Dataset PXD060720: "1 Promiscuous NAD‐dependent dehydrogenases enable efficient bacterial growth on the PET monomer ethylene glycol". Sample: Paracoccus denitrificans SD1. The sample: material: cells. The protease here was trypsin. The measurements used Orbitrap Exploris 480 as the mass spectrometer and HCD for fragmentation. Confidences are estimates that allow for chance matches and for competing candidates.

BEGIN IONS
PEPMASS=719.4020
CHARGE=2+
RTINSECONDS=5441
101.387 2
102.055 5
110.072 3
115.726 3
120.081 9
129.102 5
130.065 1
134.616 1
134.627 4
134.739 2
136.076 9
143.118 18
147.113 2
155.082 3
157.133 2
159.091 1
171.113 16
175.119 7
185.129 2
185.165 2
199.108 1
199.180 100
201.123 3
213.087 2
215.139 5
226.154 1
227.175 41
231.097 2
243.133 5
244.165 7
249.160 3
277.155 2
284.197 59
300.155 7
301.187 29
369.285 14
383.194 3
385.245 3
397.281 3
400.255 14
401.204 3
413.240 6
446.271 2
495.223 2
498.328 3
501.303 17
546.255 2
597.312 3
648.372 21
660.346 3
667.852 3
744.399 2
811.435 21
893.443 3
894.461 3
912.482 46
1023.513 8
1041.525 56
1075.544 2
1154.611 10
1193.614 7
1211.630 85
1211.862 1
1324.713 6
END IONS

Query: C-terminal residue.
It is lysine (K).

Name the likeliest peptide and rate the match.
LLGLETYFTVGPK
Estimated confidence: 99%

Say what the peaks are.
y1 at 147.113 | y2 at 244.165 | y3 at 301.187 | y4 at 400.255 | y5 at 501.303 | y6 at 648.372 | y7 at 811.435 | y8 at 912.482 | y9 at 1041.525 | y10 at 1154.611 | y11 at 1211.630 | y12 at 1324.713 | b2 at 227.175 | b3 at 284.197 | b4 at 397.281 | y1-H2O at 129.102 | y2-H2O at 226.154 | y9-H2O at 1023.513 | y11-H2O at 1193.614 | y11-H2O++ at 597.312 | a2 at 199.180 | a4 at 369.285 | internal-LG-CO at 143.118 | internal-GP at 155.082 | internal-LG at 171.113 | internal-TV at 201.123 | internal-ET-H2O at 213.087 | internal-LE-CO at 215.139 | internal-ET at 231.097 | internal-LE at 243.133 | internal-GLE at 300.155 | internal-GLET at 401.204 | internal-LGLE at 413.240 | imm. E at 102.055 | imm. F at 120.081 | imm. Y at 136.076

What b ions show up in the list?
b2, b3 and b4.